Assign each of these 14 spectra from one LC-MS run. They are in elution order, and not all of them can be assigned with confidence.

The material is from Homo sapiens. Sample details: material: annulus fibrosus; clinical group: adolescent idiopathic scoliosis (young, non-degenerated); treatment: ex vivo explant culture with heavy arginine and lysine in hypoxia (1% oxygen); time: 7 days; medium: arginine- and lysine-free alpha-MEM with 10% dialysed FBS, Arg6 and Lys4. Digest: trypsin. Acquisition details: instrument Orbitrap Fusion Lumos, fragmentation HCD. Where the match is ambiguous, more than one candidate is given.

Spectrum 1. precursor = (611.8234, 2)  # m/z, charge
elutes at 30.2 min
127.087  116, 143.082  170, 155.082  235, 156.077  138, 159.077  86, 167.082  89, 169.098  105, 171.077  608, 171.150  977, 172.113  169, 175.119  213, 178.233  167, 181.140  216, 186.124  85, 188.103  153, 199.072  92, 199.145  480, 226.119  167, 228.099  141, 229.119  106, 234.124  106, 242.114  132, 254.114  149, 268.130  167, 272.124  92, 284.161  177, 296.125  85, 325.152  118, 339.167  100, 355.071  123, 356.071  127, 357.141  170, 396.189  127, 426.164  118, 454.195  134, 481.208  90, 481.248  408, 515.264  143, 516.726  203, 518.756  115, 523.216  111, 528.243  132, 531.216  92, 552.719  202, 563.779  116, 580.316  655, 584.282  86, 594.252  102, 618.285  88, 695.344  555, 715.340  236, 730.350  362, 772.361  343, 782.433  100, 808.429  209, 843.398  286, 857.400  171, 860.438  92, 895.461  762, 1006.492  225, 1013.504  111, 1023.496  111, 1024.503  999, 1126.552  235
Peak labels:
181.140	y1
481.248	y4
580.316	y5
695.344	y6
808.429	y7
895.461	y8
1024.503	y9
199.145	b2
339.167	y6-18^2+
1006.492	y9-18
171.150	a2
229.119	internal VE
272.124	internal DVG
Candidates, best first:
#1 VVESLDVGQDR[Label:13C(6)] [99%]
Theoretical neutral mass: 1221.6297 Da; Bond coverage: 7 of 10; Species: Homo sapiens; Residues whose order the peaks leave open: G8-D10

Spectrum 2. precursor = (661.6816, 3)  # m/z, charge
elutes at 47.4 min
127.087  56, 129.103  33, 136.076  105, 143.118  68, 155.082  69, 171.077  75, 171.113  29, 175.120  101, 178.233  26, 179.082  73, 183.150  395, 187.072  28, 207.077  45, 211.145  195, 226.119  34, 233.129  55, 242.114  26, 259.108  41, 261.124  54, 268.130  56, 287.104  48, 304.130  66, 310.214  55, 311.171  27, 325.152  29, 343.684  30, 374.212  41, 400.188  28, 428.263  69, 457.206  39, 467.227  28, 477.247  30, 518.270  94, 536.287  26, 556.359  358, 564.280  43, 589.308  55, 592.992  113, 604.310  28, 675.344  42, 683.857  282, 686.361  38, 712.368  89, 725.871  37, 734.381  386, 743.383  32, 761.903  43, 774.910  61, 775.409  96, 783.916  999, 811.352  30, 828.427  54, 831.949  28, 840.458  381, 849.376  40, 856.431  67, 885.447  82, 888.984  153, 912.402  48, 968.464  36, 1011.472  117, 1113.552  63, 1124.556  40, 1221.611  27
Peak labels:
175.120	y1
428.263	y4
556.359	y5
1113.552	y11
683.857	y13^2+
734.381	y14^2+
783.916	y15^2+
840.458	y16^2+
888.984	y17^2+
592.992	y17^3+
207.077	b1
304.130	b2
675.344	y13-17^2+
725.871	y14-17^2+
774.910	y15-18^2+
775.409	y15-17^2+
831.949	y16-17^2+
179.082	a1
127.087	internal PG-28
155.082	internal PG
183.150	internal PI-28
211.145	internal PI
310.214	internal PIV
136.076	imm. Y
Candidates, best first:
#1 [Carbamyl]-YPIVTPRPAC[Carbamidomethyl]GGDKPGVR [70%]

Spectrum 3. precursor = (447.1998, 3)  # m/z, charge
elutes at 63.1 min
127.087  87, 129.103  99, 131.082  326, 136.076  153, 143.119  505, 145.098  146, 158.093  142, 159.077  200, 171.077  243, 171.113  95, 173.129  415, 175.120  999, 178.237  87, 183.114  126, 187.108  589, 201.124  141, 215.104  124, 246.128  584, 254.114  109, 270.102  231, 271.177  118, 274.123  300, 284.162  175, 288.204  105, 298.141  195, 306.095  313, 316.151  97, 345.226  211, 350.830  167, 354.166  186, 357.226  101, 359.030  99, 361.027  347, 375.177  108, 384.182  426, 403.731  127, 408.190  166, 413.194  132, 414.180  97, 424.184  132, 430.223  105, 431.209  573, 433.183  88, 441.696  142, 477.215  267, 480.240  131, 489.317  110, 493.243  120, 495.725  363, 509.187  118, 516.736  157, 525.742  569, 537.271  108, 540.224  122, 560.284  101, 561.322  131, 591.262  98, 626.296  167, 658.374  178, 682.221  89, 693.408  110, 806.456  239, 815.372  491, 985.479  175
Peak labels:
175.120	y1
288.204	y2
561.322	y4
658.374	y5
441.696	y7^2+
477.215	y8^2+
525.742	y9^2+
350.830	y9^3+
591.262	y10^2+
159.077	b2
682.221	b7
158.093	y1-17
271.177	y2-17
430.223	y3-18
431.209	y3-17
433.183	y7-17^2+
516.736	y9-18^2+
131.082	a2
Candidates, best first:
#1 SAMPADAPLC[Carbamidomethyl]LR, carrying a calcium ion in place of two protons (+37.947 Da) at an undetermined site [90%]
Species: Homo sapiens

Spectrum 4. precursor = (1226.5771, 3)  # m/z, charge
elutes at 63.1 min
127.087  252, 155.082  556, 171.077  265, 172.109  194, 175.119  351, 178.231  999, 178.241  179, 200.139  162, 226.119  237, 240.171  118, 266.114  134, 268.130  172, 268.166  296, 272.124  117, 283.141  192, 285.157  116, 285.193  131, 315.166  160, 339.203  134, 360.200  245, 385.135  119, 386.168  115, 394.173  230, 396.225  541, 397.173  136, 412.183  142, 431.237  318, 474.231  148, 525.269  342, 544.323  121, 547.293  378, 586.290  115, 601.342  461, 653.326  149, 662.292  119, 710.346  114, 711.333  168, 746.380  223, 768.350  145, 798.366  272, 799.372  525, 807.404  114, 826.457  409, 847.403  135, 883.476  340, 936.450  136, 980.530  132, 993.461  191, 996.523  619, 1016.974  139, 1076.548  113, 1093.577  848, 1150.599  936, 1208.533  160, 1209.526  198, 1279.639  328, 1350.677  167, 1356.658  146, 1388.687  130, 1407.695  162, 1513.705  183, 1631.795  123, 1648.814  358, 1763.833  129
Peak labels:
175.119	y1
360.200	y3
431.237	y4
544.323	y5
601.342	y6
826.457	y8
883.476	y9
996.523	y10
1093.577	y11
547.293	y11^2+
1150.599	y12
1279.639	y13
1350.677	y14
1407.695	y15
1648.814	y18
1763.833	y19
1016.974	y22^2+
412.183	b5
525.269	b6
653.326	b7
710.346	b8
807.404	b9
1076.548	y11-17
394.173	b5-18
127.087	internal PG-28
155.082	internal PG
171.077	internal P[Oxidation]G
226.119	internal PQ
268.130	internal GPP[Oxidation]
268.166	internal PGL
283.141	internal QGP
315.166	internal GEK
385.135	internal PGDD
396.225	internal PGLQ
397.173	internal PP[Oxidation]GE
Candidates, best first:
#1 AGEPGLQGPAGPP[Oxidation]GEKGEPGDDGPSGAEGPP[Oxidation]GPQGLAGQR [45%]

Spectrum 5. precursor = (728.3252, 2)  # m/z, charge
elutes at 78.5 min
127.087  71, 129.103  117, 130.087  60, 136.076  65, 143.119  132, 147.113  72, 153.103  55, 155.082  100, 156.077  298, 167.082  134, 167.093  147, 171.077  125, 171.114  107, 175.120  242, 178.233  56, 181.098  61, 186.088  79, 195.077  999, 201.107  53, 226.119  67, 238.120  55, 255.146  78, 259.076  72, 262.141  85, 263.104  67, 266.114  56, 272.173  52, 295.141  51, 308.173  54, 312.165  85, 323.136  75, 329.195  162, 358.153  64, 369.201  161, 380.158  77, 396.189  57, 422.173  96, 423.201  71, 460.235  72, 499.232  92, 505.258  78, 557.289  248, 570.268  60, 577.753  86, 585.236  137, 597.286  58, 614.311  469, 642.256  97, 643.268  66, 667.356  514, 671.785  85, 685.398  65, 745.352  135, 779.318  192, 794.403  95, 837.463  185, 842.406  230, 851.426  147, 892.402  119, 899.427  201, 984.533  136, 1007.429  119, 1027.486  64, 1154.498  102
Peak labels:
147.113	y1
262.141	y2
422.173	y3
585.236	y4
779.318	y5
892.402	y6
1007.429	y7
1154.498	y8
577.753	y8^2+
643.268	y9^2+
671.785	y10^2+
171.114	b2
129.103	y1-18
130.087	y1-17
153.103	b2-18
143.119	a2
136.076	imm. Y
Candidates, best first:
#1 LGMFDLH[Carbamidomethyl]YC[Carbamidomethyl]DK [75%]

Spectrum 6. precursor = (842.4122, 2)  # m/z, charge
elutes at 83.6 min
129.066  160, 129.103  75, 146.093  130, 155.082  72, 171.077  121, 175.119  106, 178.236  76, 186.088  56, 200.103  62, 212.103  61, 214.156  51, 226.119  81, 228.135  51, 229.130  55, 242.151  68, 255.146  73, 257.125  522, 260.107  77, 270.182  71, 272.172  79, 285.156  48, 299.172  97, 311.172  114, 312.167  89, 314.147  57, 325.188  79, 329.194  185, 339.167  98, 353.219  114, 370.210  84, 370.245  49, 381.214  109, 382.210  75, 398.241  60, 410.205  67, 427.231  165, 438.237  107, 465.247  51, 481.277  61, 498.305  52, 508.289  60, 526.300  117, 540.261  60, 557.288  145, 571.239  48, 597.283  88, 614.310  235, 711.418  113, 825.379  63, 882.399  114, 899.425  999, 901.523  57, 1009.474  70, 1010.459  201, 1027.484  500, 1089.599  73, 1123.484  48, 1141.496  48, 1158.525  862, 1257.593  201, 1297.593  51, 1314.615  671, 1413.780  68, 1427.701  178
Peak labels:
175.119	y1
272.172	y2
329.194	y3
557.288	y5
614.310	y6
899.425	y9
1027.484	y10
1158.525	y11
1257.593	y12
1314.615	y13
1427.701	y14
129.066	b2
257.125	b3
370.210	b4
427.231	b5
526.300	b6
255.146	y2-17
312.167	y3-17
540.261	y5-17
597.283	y6-17
882.399	y9-17
1010.459	y10-17
1141.496	y11-17
1297.593	y13-17
410.205	b5-17
508.289	b6-18
229.130	a3
498.305	a6
155.082	internal GP
186.088	internal QG
200.103	internal AQ
214.156	internal QL-28
242.151	internal QL
260.107	internal MQ
270.182	internal LGV
299.172	internal QLG
398.241	internal QLGV
571.239	internal PMGPMG
Candidates, best first:
#1 GAQLGVMQGPMGPMGPR [99%]
Theoretical neutral mass: 1682.8055 Da; Bond coverage: 12 of 16; Species: Homo sapiens; Residues whose order the peaks leave open: G1-A2, G9-M11, P13-M14

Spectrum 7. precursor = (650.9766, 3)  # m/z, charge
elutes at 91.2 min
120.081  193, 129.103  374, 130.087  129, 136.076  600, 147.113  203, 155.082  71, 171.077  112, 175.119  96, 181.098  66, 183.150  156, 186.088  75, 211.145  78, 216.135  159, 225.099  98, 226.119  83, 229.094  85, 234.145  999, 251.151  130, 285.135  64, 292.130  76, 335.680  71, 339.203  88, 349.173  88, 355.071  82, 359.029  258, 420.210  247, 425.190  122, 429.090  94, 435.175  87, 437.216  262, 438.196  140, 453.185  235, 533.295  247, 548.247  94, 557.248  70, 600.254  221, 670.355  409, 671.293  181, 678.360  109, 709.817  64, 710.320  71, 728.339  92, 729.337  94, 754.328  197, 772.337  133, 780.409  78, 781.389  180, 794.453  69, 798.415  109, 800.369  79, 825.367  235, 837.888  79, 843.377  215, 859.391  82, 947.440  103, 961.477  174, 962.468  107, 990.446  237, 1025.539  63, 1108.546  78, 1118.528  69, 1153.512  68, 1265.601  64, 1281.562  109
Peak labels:
147.113	y1
234.145	y2
349.173	y3
420.210	y4
533.295	y5
670.355	y6
335.680	y6^2+
798.415	y7
961.477	y8
1108.546	y9
229.094	b2
453.185	b4
600.254	b5
671.293	b6
772.337	b7
843.377	b8
990.446	b9
1153.512	b10
1281.562	b11
709.817	b12^2+
859.391	b15^2+
129.103	y1-18
130.087	y1-17
216.135	y2-18
780.409	y7-18
781.389	y7-17
435.175	b4-18
754.328	b7-18
825.367	b8-18
425.190	a4
225.099	internal SH
251.151	internal HL
285.135	internal HF
292.130	internal YQ
437.216	internal HLAD
120.081	imm. F
136.076	imm. Y
710.320	b12^2+ 13C
Candidates, best first:
#1 [Carbamyl]-ANSHFATAFYQHLADSK [85%]
Theoretical neutral mass: 1949.9020 Da; Bond coverage: 14 of 16; Species: Bos taurus; Residues whose order the peaks leave open: A1-N2, S3-H4

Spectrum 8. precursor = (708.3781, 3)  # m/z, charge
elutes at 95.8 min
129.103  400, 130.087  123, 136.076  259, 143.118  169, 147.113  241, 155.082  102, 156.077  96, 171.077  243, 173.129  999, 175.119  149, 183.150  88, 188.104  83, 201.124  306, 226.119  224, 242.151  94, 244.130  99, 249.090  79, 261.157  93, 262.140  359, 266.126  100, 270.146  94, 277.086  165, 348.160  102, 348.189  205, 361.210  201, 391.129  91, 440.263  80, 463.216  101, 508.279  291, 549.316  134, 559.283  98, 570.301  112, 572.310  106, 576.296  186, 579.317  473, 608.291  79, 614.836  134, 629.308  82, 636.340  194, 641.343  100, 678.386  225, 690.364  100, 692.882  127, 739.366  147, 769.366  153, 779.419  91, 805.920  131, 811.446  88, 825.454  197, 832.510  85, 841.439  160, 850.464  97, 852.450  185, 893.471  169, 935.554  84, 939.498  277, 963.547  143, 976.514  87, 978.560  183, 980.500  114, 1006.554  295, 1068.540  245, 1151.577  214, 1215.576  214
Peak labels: no ion series assigned
Candidates, best first: no reliable match

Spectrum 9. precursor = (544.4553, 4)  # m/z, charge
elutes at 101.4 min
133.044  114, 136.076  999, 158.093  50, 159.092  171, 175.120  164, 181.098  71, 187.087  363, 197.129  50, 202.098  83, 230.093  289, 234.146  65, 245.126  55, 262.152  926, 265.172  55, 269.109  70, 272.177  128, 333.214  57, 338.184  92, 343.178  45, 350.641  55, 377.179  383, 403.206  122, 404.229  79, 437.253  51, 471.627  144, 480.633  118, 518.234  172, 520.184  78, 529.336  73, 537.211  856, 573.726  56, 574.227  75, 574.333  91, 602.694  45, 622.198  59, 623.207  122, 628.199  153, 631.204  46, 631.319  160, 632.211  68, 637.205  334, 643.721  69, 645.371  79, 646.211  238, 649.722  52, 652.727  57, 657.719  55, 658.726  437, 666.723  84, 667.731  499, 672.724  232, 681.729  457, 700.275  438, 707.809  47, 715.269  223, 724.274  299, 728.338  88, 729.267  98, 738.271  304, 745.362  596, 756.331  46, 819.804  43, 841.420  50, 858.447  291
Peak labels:
175.120	y1
262.152	y2
377.179	y3
537.211	y4
269.109	y4^2+
700.275	y5
350.641	y5^2+
158.093	y1-17
245.126	y2-17
520.184	y4-17
133.044	imm. C(cam)
136.076	imm. Y
Candidates, best first:
#1 EC[Carbamidomethyl]YC[Carbamidomethyl]PPDFPSALYC[Carbamidomethyl]DSR with a calcium ion in place of two protons (+37.947 Da) (unlocalised) [40%]

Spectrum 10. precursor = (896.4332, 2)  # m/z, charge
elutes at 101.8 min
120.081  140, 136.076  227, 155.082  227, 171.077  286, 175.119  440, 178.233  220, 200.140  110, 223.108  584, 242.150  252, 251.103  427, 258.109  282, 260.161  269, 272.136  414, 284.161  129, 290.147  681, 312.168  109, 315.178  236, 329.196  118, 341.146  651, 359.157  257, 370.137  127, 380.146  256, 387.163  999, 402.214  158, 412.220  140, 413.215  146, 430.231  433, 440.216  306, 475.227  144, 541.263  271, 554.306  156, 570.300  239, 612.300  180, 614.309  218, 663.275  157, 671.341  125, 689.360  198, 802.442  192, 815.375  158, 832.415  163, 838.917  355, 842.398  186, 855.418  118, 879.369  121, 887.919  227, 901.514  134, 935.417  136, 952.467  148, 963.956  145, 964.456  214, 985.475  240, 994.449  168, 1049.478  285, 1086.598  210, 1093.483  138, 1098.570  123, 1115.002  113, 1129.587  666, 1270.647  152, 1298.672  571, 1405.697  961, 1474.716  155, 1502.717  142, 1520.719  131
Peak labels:
175.119	y1
832.415	y7
1129.587	y10
1405.697	y12
1520.719	y13
838.917	y14^2+
272.136	b2
387.163	b3
663.275	b5
402.214	y3-17
1502.717	y13-18
370.137	b3-17
887.919	prec-17^2+
120.081	imm. F
Candidates, best first:
#1 DRDFEPSLGPVC[Carbamidomethyl]PFR [85%]
Theoretical neutral mass: 1790.8410 Da; Bond coverage: 6 of 14; Species: Homo sapiens; Residues whose order the peaks leave open: F4-E5, P6-L8, G9-F14

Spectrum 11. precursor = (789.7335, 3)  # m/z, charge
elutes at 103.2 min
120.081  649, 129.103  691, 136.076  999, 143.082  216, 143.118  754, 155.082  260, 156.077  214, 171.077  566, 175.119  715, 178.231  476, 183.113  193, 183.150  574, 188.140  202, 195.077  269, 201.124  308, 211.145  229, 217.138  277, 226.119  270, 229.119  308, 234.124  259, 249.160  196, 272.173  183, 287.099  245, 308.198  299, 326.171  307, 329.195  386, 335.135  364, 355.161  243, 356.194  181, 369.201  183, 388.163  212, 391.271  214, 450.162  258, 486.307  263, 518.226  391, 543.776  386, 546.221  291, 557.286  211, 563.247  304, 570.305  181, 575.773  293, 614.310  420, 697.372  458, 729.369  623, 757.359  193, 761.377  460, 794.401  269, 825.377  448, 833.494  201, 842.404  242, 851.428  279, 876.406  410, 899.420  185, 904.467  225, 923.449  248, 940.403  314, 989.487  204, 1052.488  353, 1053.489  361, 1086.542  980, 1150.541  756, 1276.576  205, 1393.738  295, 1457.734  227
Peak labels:
175.119	y1
794.401	y6
923.449	y7
1052.488	y8
1276.576	y10
356.194	b3
851.428	b15^2+
143.118	a1
120.081	imm. F
1053.489	y8 13C
Candidates, best first:
#1 [Carbamidomethyl]-LQGAHLTSILSHEEQMFVNR [40%]

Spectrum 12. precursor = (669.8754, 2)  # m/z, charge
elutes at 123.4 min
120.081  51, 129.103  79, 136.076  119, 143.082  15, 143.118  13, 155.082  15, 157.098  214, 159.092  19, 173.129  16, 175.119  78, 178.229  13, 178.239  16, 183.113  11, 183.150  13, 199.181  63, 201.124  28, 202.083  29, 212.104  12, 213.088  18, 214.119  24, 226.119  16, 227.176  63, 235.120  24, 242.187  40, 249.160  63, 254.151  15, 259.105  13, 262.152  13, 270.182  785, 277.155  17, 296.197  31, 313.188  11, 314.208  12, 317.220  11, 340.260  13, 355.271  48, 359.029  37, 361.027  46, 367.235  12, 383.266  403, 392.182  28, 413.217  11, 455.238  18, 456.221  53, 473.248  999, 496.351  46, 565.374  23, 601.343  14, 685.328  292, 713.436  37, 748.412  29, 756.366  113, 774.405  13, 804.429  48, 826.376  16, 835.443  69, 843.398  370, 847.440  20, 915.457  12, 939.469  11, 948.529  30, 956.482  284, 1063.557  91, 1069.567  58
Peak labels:
175.119	y1
473.248	y4
685.328	y6
756.366	y7
843.398	y8
956.482	y9
1069.567	y10
157.098	b1
270.182	b2
383.266	b3
496.351	b4
455.238	y4-18
456.221	y4-17
826.376	y8-17
565.374	b5-18
129.103	a1
242.187	a2
355.271	a3
173.129	internal IS-28
183.113	internal IS-18
199.181	internal LI-28
201.124	internal IS
202.083	internal SN
213.088	internal PD
227.176	internal LI
296.197	internal IIS-18
314.208	internal IIS
340.260	internal LII
Candidates, best first:
#1 [Carbamyl]-LLIISAPDPSNR [90%]
Theoretical neutral mass: 1337.7303 Da; Bond coverage: 8 of 11; Species: Homo sapiens; Residues whose order the peaks leave open: P7-D8, P9-N11

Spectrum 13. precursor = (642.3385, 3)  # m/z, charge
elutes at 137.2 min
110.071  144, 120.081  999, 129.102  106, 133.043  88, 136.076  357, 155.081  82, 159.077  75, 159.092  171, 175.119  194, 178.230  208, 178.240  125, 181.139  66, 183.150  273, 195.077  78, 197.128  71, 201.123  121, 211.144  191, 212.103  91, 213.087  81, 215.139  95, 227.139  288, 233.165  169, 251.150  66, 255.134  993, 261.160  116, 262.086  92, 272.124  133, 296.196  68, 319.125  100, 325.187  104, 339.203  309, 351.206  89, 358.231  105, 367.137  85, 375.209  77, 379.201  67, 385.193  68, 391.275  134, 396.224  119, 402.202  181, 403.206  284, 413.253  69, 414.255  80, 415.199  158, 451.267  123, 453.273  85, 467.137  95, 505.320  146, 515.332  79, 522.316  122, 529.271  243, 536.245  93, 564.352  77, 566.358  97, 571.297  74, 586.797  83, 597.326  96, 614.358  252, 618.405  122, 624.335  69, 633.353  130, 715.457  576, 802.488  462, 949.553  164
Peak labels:
181.139	y1
391.275	y3
505.320	y4
618.405	y5
715.457	y6
358.231	y6^2+
802.488	y7
949.553	y8
597.326	y10-17^2+
155.081	b2-18
325.187	internal PLN
120.081	imm. F
Candidates, best first:
#1 ATENDIANFFSPLNPIR[Label:13C(6)] [90%]
Theoretical neutral mass: 1923.9786 Da; Bond coverage: 7 of 16; Species: Homo sapiens; Residues whose order the peaks leave open: A1-F9, P15-I16

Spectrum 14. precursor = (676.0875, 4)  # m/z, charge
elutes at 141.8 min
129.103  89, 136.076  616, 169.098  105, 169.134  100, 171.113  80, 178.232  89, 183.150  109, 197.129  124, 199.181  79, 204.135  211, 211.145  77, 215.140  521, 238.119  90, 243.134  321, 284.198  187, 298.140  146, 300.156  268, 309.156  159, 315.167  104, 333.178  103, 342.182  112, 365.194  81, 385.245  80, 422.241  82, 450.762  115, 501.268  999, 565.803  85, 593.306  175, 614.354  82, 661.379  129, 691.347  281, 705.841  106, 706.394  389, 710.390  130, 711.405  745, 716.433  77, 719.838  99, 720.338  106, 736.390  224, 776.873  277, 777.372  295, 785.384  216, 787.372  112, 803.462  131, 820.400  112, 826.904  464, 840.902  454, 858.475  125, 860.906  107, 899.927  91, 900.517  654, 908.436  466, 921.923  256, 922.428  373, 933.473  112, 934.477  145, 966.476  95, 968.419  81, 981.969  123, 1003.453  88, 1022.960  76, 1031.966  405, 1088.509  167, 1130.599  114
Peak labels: no ion series assigned
Candidates, best first: none found